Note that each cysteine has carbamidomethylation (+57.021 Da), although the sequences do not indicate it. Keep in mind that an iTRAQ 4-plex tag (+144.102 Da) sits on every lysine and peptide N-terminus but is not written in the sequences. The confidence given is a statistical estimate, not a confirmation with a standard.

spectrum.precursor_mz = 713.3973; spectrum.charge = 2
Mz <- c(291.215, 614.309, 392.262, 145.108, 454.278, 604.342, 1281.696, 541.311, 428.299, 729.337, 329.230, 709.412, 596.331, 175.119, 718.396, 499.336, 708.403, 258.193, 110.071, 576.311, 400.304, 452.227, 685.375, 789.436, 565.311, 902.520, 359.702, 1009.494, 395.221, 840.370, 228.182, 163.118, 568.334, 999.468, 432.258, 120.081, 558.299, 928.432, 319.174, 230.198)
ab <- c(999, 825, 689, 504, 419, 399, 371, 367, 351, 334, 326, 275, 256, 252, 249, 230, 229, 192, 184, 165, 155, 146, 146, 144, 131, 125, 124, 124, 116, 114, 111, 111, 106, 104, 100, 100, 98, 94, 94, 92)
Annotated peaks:
| m/z | ion |
|---|---|
| 120.081 | immonium F |
| 145.108 | intact tag |
| 175.119 | y1 |
| 395.221 | b5 2+ |
| 708.403 | y6 |
| 718.396 | b4 |
| 789.436 | b5 |
| 902.520 | b6 |
| 1009.494 | y9 |
Proposed sequence: KGEDALFTTR
Est. probability: 90%
Chemical formula: C57[13C]6H104N16[15N]2O19 | Calculated mass: 1424.7867 Da | Cleavages seen: 5 of 9 | From protein: Translocation protein SEC62 (Sec62, Q8BU14) | Species: Mus musculus | Residues the ladder does not order: G2-D4, F7-T9

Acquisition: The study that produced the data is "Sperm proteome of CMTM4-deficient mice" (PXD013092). Organism of origin: Mus musculus. The sample: material: sperm; itraq mix: Cmtm4 knockout and wild type. Protease used: trypsin. The data come from Q Exactive.